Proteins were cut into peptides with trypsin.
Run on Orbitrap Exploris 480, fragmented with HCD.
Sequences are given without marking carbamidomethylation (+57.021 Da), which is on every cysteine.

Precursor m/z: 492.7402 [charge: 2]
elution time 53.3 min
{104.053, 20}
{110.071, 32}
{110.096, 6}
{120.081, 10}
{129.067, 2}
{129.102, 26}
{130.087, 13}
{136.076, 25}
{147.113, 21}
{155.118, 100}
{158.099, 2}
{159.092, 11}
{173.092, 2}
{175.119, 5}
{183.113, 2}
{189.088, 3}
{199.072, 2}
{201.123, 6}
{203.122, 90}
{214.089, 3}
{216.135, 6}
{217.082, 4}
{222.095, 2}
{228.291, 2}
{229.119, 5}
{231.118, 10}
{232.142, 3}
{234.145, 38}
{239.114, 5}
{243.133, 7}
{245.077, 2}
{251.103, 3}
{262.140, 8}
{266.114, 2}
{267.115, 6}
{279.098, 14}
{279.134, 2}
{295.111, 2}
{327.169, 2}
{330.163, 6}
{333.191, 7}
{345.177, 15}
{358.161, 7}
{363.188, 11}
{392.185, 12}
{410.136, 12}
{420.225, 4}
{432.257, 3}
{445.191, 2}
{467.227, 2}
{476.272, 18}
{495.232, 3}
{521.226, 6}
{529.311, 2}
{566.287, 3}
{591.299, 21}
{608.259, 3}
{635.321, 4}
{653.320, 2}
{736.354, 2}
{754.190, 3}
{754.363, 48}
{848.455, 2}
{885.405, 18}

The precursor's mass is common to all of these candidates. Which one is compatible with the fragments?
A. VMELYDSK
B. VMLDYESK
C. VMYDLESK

Selected: C, VMYDLESK.

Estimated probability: 99%
Interpreted peaks: 104.053 is immonium M | 129.102 is y1-H2O | 130.087 is y1-NH3 | 136.076 is immonium Y | 147.113 is y1 | 189.088 is internal ES-CO | 199.072 is internal ES-H2O | 201.123 is internal DL-CO | 203.122 is a2 | 216.135 is y2-H2O | 217.082 is internal ES | 229.119 is internal DL | 231.118 is b2 | 234.145 is y2 | 243.133 is internal LE | 251.103 is internal YD-CO | 267.115 is internal MY-CO | 279.098 is internal YD | 295.111 is internal MY | 345.177 is y3-H2O | 358.161 is internal DLE | 363.188 is y3 | 392.185 is internal YDL | 410.136 is internal MYD | 445.191 is internal DLES | 476.272 is y4 | 521.226 is internal YDLE | 591.299 is y5 | 736.354 is y6-H2O | 754.363 is y6 | 885.405 is y7